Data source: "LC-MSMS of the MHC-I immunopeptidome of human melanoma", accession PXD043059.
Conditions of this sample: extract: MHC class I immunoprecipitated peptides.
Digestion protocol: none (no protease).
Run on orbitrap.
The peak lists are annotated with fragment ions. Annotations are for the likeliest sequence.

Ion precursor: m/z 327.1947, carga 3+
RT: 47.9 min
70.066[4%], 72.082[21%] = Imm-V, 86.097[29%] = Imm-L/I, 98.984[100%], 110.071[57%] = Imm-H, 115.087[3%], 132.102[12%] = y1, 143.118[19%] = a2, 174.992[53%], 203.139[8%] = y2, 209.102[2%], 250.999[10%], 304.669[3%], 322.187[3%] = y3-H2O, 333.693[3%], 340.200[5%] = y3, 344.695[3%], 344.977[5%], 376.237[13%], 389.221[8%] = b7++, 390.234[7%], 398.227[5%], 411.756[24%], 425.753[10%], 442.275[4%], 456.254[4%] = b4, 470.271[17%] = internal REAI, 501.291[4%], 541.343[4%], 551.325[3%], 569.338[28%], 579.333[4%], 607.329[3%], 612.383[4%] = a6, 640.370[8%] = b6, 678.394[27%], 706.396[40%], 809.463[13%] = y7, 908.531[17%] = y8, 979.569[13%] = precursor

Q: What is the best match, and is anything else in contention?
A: AVREAIHAL
ID confidence: 0.98